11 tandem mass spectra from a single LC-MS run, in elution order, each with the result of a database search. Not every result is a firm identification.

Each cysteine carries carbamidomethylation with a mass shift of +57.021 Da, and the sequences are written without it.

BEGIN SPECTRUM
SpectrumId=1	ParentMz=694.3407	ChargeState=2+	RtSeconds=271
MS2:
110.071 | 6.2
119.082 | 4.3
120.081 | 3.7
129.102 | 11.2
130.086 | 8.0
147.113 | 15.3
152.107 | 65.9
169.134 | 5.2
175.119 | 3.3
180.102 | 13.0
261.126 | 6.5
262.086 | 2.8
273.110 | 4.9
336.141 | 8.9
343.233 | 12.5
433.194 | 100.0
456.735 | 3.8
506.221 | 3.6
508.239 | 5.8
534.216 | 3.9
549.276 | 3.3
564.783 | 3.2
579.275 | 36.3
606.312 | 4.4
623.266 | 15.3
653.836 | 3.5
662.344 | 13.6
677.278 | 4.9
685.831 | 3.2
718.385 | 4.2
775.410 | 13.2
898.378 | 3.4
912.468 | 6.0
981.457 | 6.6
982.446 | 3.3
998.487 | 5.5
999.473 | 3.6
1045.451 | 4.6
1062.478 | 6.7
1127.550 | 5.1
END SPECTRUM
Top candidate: LM(+15.99)TNHGGGNFK(+68.03)K [confident, 99%]
Chemical formula: C60H94N18O18S | Matched intensity: 30% | Cleavages seen: 7 of 11 | Organism: Escherichia coli | Precursor neutral mass: 1386.667 Da
Annotated peaks:
  147.113 y_1
  343.233 y_2
  718.385 y_6
  775.410 y_7
  912.468 y_8
  456.735 y_8^2
  1127.550 y_10
  261.126 b_2
  898.378 b_9
  1045.451 b_10
  129.102 y_1-18
  130.086 y_1-17
  549.276 b_5-64
  981.457 b_10-64
  662.344 parent-64^2
  685.831 parent-17^2
  110.071 imm(H)
  120.081 imm(F)

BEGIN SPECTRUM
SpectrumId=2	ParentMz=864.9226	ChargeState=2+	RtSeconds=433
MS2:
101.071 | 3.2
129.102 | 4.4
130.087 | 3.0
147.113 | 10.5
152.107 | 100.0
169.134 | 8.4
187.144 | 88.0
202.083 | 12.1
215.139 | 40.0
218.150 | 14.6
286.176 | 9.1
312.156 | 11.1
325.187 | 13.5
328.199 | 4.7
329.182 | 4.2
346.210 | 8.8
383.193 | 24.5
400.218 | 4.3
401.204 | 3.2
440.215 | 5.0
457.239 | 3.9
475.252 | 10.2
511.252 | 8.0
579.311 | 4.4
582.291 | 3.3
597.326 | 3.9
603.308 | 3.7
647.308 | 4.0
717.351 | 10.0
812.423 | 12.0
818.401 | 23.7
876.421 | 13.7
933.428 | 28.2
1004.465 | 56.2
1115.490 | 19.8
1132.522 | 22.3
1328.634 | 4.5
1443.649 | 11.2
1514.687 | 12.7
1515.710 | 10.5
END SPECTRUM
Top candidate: TIADK(+68.03)QADTNQEQAK [confident, 99%]
Chemical formula: C71H117N21O29 | Matched intensity: 70% | Cleavages seen: 13 of 14 | Organism: Escherichia coli | Precursor neutral mass: 1727.831 Da
Annotated peaks:
  147.113 y_1
  218.150 y_2
  346.210 y_3
  475.252 y_4
  603.308 y_5
  717.351 y_6
  818.401 y_7
  933.428 y_8
  1004.465 y_9
  1132.522 y_10
  1328.634 y_11
  215.139 b_2
  286.176 b_3
  401.204 b_4
  597.326 b_5
  129.102 y_1-18
  130.087 y_1-17
  328.199 y_3-18
  329.182 y_3-17
  457.239 y_4-18
  1115.490 y_10-17
  383.193 b_4-18
  579.311 b_5-18
  187.144 a_2
  312.156 internal DK(+68.03)
  325.187 internal K(+68.03)Q
  440.215 internal DK(+68.03)Q
  511.252 internal ADK(+68.03)Q
  101.071 imm(Q)

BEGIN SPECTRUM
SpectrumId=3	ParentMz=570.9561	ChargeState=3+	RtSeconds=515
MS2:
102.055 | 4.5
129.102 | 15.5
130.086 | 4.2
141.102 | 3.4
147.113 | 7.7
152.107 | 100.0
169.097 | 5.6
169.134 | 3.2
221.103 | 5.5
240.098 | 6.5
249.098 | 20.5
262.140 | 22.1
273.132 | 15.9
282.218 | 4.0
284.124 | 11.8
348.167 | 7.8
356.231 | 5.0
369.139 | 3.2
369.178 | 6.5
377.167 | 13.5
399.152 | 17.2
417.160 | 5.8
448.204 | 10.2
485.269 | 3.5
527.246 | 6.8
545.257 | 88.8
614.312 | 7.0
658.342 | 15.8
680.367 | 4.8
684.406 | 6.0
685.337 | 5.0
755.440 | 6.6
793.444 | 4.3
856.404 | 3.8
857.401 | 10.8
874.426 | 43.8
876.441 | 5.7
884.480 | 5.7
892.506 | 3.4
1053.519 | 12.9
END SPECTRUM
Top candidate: KQVEEAGDK(+68.03)LPADDK [confident, 99%]
Chemical formula: C73H119N19O28 | Matched intensity: 54% | Cleavages seen: 10 of 14 | Organism: Escherichia coli | Precursor neutral mass: 1709.846 Da
Annotated peaks:
  147.113 y_1
  262.140 y_2
  377.167 y_3
  448.204 y_4
  545.257 y_5
  273.132 y_5^2
  658.342 y_6
  356.231 b_3
  485.269 b_4
  614.312 b_5
  857.401 b_8
  1053.519 b_9
  129.102 y_1-18
  130.086 y_1-17
  527.246 y_5-18
  141.102 internal PA-28
  169.097 internal PA
  284.124 internal PAD
  369.178 internal GDK(+68.03)
  399.152 internal PADD
  102.055 imm(E)

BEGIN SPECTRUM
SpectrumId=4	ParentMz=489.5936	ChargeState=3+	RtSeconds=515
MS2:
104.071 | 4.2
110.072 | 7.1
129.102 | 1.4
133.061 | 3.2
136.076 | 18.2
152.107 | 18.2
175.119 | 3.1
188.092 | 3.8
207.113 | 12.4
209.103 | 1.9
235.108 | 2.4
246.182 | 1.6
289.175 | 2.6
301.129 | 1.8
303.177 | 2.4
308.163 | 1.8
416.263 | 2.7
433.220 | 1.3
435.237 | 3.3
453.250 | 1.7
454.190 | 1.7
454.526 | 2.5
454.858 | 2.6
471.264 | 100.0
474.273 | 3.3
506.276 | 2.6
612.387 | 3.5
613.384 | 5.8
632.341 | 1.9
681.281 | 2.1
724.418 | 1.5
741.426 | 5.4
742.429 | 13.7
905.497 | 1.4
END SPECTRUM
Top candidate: TK(+68.03)HAVTEASPMVK [fairly confident, 90%]
Chemical formula: C64H107N17O20S | Matched intensity: 10% | Cleavages seen: 6 of 12 | Organism: Escherichia coli | Precursor neutral mass: 1465.759 Da
Annotated peaks:
  246.182 y_2
  474.273 y_4
  632.341 y_6
  435.237 b_3
  506.276 b_4
  303.177 b_5^2
  129.102 y_1-18
  308.163 y_6-17^2
  110.072 imm(H)

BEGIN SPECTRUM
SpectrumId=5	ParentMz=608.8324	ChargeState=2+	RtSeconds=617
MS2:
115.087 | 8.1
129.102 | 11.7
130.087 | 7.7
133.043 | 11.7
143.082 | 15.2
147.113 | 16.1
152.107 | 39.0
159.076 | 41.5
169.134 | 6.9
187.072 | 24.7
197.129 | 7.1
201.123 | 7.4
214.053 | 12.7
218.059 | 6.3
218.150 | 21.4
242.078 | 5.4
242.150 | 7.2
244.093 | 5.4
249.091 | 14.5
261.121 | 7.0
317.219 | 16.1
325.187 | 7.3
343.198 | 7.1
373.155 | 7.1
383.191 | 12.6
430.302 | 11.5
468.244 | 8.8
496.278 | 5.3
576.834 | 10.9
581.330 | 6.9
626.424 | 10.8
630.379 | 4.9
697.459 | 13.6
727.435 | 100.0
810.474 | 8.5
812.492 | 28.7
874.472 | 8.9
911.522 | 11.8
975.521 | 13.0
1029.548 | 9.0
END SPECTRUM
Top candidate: AAVTM(+15.99)PSSK(+68.03)LK [confident, 99%]
Chemical formula: C53H93N13O17S | Matched intensity: 44% | Cleavages seen: 6 of 10 | Organism: Escherichia coli | Precursor neutral mass: 1215.650 Da
Annotated peaks:
  147.113 y_1
  630.379 y_5
  727.435 y_6
  874.472 y_7
  975.521 y_8
  143.082 b_2
  242.150 b_3
  343.198 b_4
  129.102 y_1-18
  130.087 y_1-17
  810.474 y_7-64
  911.522 y_8-64
  325.187 b_4-18
  115.087 a_2
  576.834 parent-64^2
  468.244 internal PSSK(+68.03)
  581.330 internal PSSK(+68.03)L

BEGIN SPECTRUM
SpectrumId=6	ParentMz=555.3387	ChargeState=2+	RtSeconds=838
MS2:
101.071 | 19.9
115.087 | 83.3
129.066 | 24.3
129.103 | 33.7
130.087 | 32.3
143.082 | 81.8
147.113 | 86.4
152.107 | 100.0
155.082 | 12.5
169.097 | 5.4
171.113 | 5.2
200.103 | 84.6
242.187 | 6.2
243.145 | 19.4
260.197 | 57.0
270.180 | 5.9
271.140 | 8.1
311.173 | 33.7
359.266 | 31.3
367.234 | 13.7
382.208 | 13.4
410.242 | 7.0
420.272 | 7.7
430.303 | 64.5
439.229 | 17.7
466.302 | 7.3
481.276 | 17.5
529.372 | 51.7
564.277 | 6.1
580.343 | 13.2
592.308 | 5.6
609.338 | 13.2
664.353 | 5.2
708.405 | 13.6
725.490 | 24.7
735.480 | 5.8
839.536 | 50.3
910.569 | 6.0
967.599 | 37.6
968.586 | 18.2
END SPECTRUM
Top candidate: AAGANK(+68.03)VAVIK [confident, 99%]
Chemical formula: C50H88N14O14 | Matched intensity: 83% | Cleavages seen: 9 of 10 | Organism: Escherichia coli | Precursor neutral mass: 1108.663 Da
Annotated peaks:
  147.113 y_1
  260.197 y_2
  359.266 y_3
  430.303 y_4
  529.372 y_5
  725.490 y_6
  839.536 y_7
  420.272 y_7^2
  910.569 y_8
  967.599 y_9
  143.082 b_2
  200.103 b_3
  271.140 b_4
  129.103 y_1-18
  130.087 y_1-17
  242.187 y_2-18
  564.277 b_6-17
  115.087 a_2
  243.145 a_4
  101.071 internal AG-28
  129.066 internal AG
  171.113 internal VA
  270.180 internal VAV
  311.173 internal NK(+68.03)
  367.234 internal K(+68.03)VA
  382.208 internal ANK(+68.03)
  410.242 internal NK(+68.03)V
  439.229 internal GANK(+68.03)
  466.302 internal K(+68.03)VAV
  481.276 internal ANK(+68.03)V

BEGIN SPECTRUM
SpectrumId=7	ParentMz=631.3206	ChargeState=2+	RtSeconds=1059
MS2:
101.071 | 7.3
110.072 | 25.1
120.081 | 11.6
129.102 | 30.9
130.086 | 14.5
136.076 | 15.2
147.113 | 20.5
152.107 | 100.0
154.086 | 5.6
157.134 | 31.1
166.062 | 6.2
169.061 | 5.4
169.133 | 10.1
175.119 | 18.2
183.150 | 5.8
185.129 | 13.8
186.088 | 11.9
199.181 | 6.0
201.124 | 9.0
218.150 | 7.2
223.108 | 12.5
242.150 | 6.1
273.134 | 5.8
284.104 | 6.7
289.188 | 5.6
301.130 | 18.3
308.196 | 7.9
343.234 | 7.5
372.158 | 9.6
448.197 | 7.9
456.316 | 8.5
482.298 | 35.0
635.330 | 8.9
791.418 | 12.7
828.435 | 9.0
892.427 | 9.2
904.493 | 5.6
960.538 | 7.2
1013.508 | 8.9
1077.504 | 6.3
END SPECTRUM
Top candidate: ALGQM(+15.99)K(+68.03)EMAAK [tentative, 60%]; ALGQMK(+68.03)EM(+15.99)AAK [doubtful, 35%]
The doubt is over which residue is modified.
Organism: Escherichia coli | Precursor neutral mass: 1260.627 Da
Annotated peaks for the first candidate:
  147.113 y_1
  218.150 y_2
  289.188 y_3
  892.427 y_7
  1077.504 y_9
  185.129 b_2
  242.150 b_3
  129.102 y_1-18
  130.086 y_1-17
  201.124 y_2-17
  828.435 y_7-64
  1013.508 y_9-64
  157.134 a_2
  101.071 imm(Q)

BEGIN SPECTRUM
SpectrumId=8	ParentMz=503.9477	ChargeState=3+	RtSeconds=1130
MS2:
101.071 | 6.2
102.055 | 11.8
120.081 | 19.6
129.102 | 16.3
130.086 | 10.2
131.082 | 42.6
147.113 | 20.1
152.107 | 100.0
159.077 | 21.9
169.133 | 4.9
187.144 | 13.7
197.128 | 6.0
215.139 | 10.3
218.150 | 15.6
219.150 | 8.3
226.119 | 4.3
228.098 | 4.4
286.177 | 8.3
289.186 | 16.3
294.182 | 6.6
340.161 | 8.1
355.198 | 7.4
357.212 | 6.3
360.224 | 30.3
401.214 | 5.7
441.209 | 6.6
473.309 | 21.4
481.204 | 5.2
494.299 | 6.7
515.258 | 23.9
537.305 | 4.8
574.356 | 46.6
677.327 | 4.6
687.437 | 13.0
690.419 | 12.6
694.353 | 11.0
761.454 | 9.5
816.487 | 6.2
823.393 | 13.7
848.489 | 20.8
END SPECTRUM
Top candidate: NPQTGK(+68.03)EITIAAAK [confident, 99%]
Chemical formula: C66H112N18O22 | Matched intensity: 47% | Cleavages seen: 10 of 13 | Organism: Escherichia coli | Precursor neutral mass: 1508.821 Da
Annotated peaks:
  147.113 y_1
  218.150 y_2
  289.186 y_3
  360.224 y_4
  473.309 y_5
  574.356 y_6
  687.437 y_7
  816.487 y_8
  340.161 b_3
  441.209 b_4
  694.353 b_6
  823.393 b_7
  129.102 y_1-18
  130.086 y_1-17
  481.204 b_5-17
  677.327 b_6-17
  286.177 internal TIA
  355.198 internal TGK(+68.03)
  357.212 internal TIAA
  101.071 imm(Q)
  102.055 imm(E)

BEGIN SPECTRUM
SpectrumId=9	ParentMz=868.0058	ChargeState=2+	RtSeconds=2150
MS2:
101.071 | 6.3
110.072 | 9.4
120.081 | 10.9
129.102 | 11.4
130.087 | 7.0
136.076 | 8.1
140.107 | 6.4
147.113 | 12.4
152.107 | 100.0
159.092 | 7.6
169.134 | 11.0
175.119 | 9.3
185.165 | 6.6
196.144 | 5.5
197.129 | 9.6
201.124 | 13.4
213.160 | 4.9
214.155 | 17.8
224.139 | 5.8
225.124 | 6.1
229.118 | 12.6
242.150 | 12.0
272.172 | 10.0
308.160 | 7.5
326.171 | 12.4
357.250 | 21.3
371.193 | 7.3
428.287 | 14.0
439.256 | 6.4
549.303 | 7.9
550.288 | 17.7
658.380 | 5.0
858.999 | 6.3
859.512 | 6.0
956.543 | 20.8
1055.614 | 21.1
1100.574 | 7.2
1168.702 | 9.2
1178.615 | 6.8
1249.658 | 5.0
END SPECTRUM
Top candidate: QLEK(+68.03)IVGLQTEAPLK [confident, 99%]
Chemical formula: C79H135N19O24 | Matched intensity: 51% | Cleavages seen: 9 of 14 | Organism: Escherichia coli | Precursor neutral mass: 1733.997 Da
Annotated peaks:
  147.113 y_1
  357.250 y_3
  428.287 y_4
  658.380 y_6
  956.543 y_9
  1055.614 y_10
  1168.702 y_11
  242.150 b_2
  371.193 b_3
  129.102 y_1-18
  130.087 y_1-17
  224.139 b_2-18
  225.124 b_2-17
  549.303 b_4-18
  550.288 b_4-17
  101.071 a_1
  214.155 a_2
  858.999 parent-18^2
  185.165 internal IV-28
  213.160 internal IV
  308.160 internal EK(+68.03)-18
  326.171 internal EK(+68.03)
  439.256 internal LEK(+68.03)

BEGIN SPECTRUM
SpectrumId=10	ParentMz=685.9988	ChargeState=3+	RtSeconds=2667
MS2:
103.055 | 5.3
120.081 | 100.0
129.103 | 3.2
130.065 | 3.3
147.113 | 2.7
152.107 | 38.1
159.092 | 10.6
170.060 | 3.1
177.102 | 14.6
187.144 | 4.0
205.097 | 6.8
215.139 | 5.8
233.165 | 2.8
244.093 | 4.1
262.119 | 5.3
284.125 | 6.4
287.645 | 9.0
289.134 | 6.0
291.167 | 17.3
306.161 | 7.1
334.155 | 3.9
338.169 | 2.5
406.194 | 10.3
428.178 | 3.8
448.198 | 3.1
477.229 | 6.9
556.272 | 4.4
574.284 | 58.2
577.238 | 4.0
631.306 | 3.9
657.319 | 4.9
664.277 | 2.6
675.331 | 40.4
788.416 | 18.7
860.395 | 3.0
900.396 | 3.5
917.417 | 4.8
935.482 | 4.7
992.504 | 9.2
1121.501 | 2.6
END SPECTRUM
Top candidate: WFNESK(+68.03)GFGFITPADGSK [confident, 99%]
Chemical formula: C97H134N22O28 | Matched intensity: 86% | Cleavages seen: 15 of 17 | Organism: Escherichia coli | Precursor neutral mass: 2054.975 Da
Annotated peaks:
  147.113 y_1
  291.167 y_3
  406.194 y_4
  477.229 y_5
  574.284 y_6
  287.645 y_6^2
  675.331 y_7
  338.169 y_7^2
  788.416 y_8
  935.482 y_9
  992.504 y_10
  334.155 b_2
  448.198 b_3
  577.238 b_4
  664.277 b_5
  860.395 b_6
  917.417 b_7
  1121.501 b_9
  129.103 y_1-18
  556.272 y_6-18
  657.319 y_7-18
  900.396 b_7-17
  306.161 a_2
  177.102 internal GF-28
  187.144 internal IT-28
  205.097 internal GF
  215.139 internal IT
  244.093 internal NE
  262.119 internal FN
  284.125 internal PAD
  428.178 internal PADGS
  120.081 imm(F)
  159.092 imm(W)

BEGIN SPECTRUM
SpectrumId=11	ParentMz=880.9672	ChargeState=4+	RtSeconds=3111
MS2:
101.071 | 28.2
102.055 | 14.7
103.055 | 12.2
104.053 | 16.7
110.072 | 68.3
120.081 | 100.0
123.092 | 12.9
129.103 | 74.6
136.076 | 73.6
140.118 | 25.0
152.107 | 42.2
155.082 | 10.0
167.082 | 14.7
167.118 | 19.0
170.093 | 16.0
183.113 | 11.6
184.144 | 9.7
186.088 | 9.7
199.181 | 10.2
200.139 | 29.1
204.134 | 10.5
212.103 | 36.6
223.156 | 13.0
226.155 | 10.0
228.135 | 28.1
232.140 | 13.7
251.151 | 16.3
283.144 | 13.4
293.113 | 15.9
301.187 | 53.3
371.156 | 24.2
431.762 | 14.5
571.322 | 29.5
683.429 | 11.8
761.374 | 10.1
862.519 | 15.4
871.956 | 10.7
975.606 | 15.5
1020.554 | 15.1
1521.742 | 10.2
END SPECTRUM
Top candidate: DLRPALK(+68.03)IVDAQGNDVLIPGTDMPAQYFLPGK [tentative, 60%]; something unlisted [tentative, 40%]
Precursor neutral mass: 3519.840 Da
Annotated peaks:
  204.134 y_2
  301.187 y_3
  1020.554 y_9
  1521.742 y_14
  761.374 y_14^2
  862.519 b_7
  431.762 b_7^2
  975.606 b_8
  129.103 y_1-18
  371.156 internal PGTD
  101.071 imm(Q)
  104.053 imm(M)
  120.081 imm(F)
  136.076 imm(Y)

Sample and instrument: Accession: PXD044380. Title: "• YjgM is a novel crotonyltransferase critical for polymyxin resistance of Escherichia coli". In terms of species, the sample is from Escherichia coli. Conditions of this sample: material: whole-cell protein; genotype: wild type; extract: crotonyl-lysine peptide enrichment. Enzymatic digestion was performed using trypsin. Precursors were fragmented using HCD; instrument: Q Exactive.